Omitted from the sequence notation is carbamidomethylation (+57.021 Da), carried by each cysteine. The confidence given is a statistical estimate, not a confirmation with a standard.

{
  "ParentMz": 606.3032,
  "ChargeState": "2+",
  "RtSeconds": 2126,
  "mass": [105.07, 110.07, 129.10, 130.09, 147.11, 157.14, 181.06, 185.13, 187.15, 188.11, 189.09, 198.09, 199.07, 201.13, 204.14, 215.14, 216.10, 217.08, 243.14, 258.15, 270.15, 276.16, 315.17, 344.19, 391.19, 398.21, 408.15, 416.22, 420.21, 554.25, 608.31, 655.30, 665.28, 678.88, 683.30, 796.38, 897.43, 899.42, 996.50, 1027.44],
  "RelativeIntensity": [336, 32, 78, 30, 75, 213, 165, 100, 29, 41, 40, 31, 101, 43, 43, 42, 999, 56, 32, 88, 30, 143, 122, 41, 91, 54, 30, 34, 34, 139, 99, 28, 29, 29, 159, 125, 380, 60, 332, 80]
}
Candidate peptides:
* SQVTIEYDEK: 99%
Calculated mass: 1210.5717 Da | Precursor error: +16.6 ppm | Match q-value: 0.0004 | From protein: S-adenosylmethionine synthase (metK, A0A7Z8D0C0) | Taxon: Carnobacterium divergens | Neutral mass: 1210.592 Da | Order not fixed by the main ion series: S1-Q2
Fragment annotation: 147.11 is y1, 276.16 is y2, 391.19 is y3, 554.25 is y4, 683.30 is y5, 796.38 is y6, 897.43 is y7, 996.50 is y8, 216.10 is b2, 315.17 is b3, 416.22 is b4, 129.10 is y1-18, 130.09 is y1-17, 258.15 is y2-18, 665.28 is y5-18, 198.09 is b2-18, 199.07 is b2-17, 398.21 is b4-18, 188.11 is a2, 187.15 is int TI-28, 201.13 is int VT, 215.14 is int TI, 243.14 is int IE, 344.19 is int TIE, 408.15 is int EYD

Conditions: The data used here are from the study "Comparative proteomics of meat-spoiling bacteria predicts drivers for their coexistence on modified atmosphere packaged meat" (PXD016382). Experimental condition: material: bacterial cells; medium: meat simulation medium; time: exponential growth phase. The peptides come from proteins digested with trypsin. Mass spectrometer: Q Exactive HF-X. Fragmentation method: HCD.